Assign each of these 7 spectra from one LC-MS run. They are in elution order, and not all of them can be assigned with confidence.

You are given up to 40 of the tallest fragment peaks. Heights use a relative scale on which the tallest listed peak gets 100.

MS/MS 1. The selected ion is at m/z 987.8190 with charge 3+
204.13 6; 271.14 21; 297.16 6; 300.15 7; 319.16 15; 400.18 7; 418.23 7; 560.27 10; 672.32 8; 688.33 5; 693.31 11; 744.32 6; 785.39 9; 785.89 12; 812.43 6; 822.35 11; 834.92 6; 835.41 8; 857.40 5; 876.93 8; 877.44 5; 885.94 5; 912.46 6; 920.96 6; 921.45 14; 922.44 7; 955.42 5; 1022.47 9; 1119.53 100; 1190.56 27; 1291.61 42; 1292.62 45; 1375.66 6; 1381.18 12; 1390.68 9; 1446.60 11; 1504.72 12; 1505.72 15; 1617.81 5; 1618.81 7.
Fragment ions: 922.44: y_7, 1292.62: y_11, 1505.72: y_13, 1618.81: y_14, 271.14: b_3, 400.18: b_4, 672.32: b_12^2, 785.89: b_14^2, 835.41: b_15^2, 885.94: b_16^2, 921.45: b_17^2, 876.93: b_16-H2O^2, 912.46: b_17-H2O^2, 1190.56: b_22-NH3^2
Suggested sequence: AQAETN[+0.9840]EIKGHYLNVTAPTVEEMMKR - 15%; AQAETNEIKGHYLNVTAPTVEEMMKR picked at isotope +1 - 10%; AQAETNEIKGHYLN[+0.9840]VTAPTVEEMMKR - 5%

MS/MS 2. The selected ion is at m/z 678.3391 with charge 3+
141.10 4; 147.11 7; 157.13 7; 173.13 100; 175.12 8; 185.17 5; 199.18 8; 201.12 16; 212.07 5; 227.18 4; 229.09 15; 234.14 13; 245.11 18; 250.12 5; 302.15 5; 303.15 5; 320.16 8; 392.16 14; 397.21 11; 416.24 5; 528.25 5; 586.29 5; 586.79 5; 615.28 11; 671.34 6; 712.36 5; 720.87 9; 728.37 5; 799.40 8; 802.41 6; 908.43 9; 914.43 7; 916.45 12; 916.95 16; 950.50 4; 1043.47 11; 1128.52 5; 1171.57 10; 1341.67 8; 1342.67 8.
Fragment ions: 147.11: y_1, 234.14: y_2, 397.21: y_3, 528.25: y_4, 615.28: y_5, 728.37: y_6, 799.40: y_7, 914.43: y_8, 1043.47: y_9, 1171.57: y_10, 586.29: y_10^2, 1341.67: y_12, 671.34: y_12^2, 720.87: y_13^2, 802.41: y_14^2, 916.45: y_16^2, 201.12: b_2, 712.36: y_13-NH3^2, 173.13: a_2, 229.09: int NN, 320.16: int YVG, 392.16: int NNY, 586.79: y_10^2 M+1, 916.95: y_16^2 M+1, 1342.67: y_12 M+1
Suggested sequence: SLNNYVGLKEDALSMYSK picked at isotope +1 - 90%

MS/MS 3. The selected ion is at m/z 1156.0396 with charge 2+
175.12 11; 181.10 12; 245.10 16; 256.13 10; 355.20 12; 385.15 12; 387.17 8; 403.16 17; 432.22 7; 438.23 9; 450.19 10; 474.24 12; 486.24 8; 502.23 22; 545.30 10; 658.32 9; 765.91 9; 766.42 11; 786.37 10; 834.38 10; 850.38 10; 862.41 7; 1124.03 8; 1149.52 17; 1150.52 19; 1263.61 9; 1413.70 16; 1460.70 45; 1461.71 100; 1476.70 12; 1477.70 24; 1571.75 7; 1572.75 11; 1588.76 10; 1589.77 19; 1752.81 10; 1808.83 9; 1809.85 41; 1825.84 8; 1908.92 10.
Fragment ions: 175.12: y_1, 432.22: y_3, 545.30: y_4, 862.41: y_7, 1149.52: y_10, 1460.70: y_13, 1588.76: y_14, 1808.83: y_16, 245.10: b_2, 403.16: b_4, 502.23: b_5, 850.38: b_8, 1571.75: y_14-NH3, 786.37: y_14-NH3^2, 181.10: b_2-CH4SO, 385.15: b_4-H2O, 438.23: b_5-CH4SO, 658.32: b_7-CH4SO, 474.24: a_5, 256.13: int PSA, 355.20: int PSAV, 1150.52: y_10 M+1, 1461.71: y_13 M+1, 1572.75: y_14-NH3 M+1, 1589.77: y_14 M+1, 1809.85: y_16 M+1
Suggested sequence: M[+15.9949]PSAVGYQPTLGTEMGELQER picked at isotope +1 - 70%; M[+15.9949]PSAVGYQ[+0.9840]PTLGTEMGELQER - 15%
Deamidation and a 13C precursor both add about 1 Da.

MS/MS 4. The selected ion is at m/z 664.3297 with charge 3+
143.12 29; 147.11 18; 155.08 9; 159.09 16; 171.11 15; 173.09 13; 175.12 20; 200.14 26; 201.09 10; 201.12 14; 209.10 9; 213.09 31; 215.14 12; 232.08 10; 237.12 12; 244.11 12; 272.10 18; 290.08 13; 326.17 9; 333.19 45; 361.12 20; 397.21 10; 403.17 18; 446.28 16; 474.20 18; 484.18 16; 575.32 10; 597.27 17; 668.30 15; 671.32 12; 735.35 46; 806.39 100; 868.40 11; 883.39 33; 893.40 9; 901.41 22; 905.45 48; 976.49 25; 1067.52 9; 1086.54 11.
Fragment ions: 147.11: y_1, 333.19: y_2, 446.28: y_3, 575.32: y_4, 735.35: y_5, 806.39: y_6, 201.09: b_2, 173.09: a_2, 361.12: int AC[+57.0215]E, 403.17: int C[+57.0215]EL, 474.20: int AC[+57.0215]EL, 159.09: W immonium
Suggested sequence: EAARWSPELAAAC[+57.0215]ELWK picked at isotope +3 - 90%

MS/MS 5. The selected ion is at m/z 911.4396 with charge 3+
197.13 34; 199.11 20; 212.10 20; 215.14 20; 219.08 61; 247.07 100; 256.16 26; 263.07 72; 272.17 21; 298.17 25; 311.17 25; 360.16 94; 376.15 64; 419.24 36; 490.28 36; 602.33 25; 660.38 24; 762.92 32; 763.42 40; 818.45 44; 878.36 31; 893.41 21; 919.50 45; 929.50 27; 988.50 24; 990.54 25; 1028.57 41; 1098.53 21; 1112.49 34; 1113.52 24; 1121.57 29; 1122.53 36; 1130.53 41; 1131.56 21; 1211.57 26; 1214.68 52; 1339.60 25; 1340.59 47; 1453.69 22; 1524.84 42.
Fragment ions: 419.24: y_3, 490.28: y_4, 660.38: y_6, 818.45: y_8, 919.50: y_9, 990.54: y_10, 1121.57: y_11, 1122.53: y_21^2, 1113.52: y_21-H2O^2, 1112.49: b_21-NH3^2
Suggested sequence: EMLLPDDEHAN[+0.9840]VIMMATGTGIAPFR picked at isotope +2 - 90%

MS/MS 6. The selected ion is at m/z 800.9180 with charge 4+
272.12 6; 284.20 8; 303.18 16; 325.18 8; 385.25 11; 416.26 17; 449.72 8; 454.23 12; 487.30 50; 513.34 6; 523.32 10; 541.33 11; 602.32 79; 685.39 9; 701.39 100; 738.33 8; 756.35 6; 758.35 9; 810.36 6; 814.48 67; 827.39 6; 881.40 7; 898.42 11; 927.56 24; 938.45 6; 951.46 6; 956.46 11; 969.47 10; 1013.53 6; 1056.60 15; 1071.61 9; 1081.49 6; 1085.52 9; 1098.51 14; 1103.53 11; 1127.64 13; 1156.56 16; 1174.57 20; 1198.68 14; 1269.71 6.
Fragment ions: 303.18: y_2, 416.26: y_3, 487.30: y_4, 602.32: y_5, 701.39: y_6, 814.48: y_7, 927.56: y_8, 1056.60: y_9, 1127.64: y_10, 1198.68: y_11, 1269.71: y_12, 284.20: b_3, 385.25: b_4, 541.33: b_6, 956.46: b_11, 1103.53: b_12, 1174.57: b_13, 523.32: b_6-H2O, 938.45: b_11-H2O, 1085.52: b_12-H2O, 1156.56: b_13-H2O, 513.34: a_6, 272.12: int VGD, 325.18: int PNL, 454.23: int PNLE
Suggested sequence: GLLTGVGDEGGFAPNLESNTAAAELLVDAIQR picked at isotope +2 - 85%; GLLTGVGDEGGFAPN[+0.9840]LESNTAAAELLVDAIQR picked at isotope +1 - 5%; GLLTGVGDEGGFAPNLESN[+0.9840]TAAAELLVDAIQR picked at isotope +1 - 5%
Deamidation and a 13C precursor both add about 1 Da.

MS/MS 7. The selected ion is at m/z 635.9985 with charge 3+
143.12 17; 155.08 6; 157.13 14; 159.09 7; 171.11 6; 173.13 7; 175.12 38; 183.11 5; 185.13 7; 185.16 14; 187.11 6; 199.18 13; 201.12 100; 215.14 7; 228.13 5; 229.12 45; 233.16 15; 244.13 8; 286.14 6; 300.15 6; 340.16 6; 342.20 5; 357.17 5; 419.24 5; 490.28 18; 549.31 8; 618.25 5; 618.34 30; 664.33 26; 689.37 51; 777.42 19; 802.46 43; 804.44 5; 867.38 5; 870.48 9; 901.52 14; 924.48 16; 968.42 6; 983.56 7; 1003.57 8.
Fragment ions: 175.12: y_1, 419.24: y_3, 490.28: y_4, 618.34: y_5, 689.37: y_6, 802.46: y_7, 901.52: y_8, 229.12: b_2, 300.15: b_3, 357.17: b_4, 201.12: a_2, 157.13: int LA-CO, 185.13: int LA
Suggested sequence: DLAGDGTTTATVLAQAMIR picked at isotope +1 - 99%

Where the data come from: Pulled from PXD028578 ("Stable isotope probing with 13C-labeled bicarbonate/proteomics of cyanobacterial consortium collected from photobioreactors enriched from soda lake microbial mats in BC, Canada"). The sample: organism: cyanobacterial consortium (Candidatus Phormidium alkaliphilum with heterotrophic bacteria); material: cell pellet; treatment: 13C-bicarbonate (2% 13C); setting: stirred photobioreactor, 16:8 h light:dark. The proteins underwent trypsin digestion. Which instrument and fragmentation? Q Exactive and HCD.